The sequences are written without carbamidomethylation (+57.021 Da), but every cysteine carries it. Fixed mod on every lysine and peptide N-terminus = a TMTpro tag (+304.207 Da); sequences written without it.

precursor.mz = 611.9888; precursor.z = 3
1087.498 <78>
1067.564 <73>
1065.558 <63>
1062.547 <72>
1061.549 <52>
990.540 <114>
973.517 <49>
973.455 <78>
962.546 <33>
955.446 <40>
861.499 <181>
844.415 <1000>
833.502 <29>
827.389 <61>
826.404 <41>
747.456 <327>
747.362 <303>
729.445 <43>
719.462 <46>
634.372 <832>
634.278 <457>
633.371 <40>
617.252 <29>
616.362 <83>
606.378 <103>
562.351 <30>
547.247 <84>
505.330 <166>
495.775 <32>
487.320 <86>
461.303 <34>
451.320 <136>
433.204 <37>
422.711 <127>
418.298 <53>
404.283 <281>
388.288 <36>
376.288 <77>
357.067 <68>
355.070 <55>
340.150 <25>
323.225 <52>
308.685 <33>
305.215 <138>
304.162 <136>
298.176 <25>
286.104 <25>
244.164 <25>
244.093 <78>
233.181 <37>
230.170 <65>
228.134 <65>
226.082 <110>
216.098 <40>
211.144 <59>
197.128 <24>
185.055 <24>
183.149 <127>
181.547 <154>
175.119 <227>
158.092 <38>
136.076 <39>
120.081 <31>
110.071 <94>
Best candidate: VTELNEPLSNEER
Match confidence: firm
Mods: only the fixed ones | Precursor error: +0.3 ppm | Explained intensity: 81% | Bonds covered: 12 of 12 | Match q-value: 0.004 | Stretches of unproven order: none
Peak identities: [(175.119, "y1"), (304.162, "y2"), (433.204, "y3"), (547.247, "y4"), (634.278, "y5"), (747.362, "y6"), (844.415, "y7"), (422.711, "y7++"), (973.455, "y8"), (1087.498, "y9"), (404.283, "b1"), (505.330, "b2"), (634.372, "b3"), (747.456, "b4"), (861.499, "b5"), (990.540, "b6"), (158.092, "y1-NH3"), (617.252, "y5-NH3"), (826.404, "y7-H2O"), (827.389, "y7-NH3"), (955.446, "y8-H2O"), (487.320, "b2-H2O"), (616.362, "b3-H2O"), (729.445, "b4-H2O"), (973.517, "b6-NH3"), (376.288, "a1"), (606.378, "a3"), (719.462, "a4"), (833.502, "a5"), (962.546, "a6"), (183.149, "int PL-CO"), (211.144, "int PL"), (216.098, "int NE-CO"), (226.082, "int NE-H2O"), (228.134, "int LN"), (244.093, "int NE"), (298.176, "int PLS"), (305.215, "cleaved tag")]

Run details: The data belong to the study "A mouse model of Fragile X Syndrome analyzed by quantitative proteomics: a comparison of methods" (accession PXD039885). The biological source of the sample is Mus musculus. Recorded for this sample: material: cerebellum; tmt mix: wild type and Fmr1 knockout. The protease used was trypsin. Setup: Orbitrap Eclipse, HCD.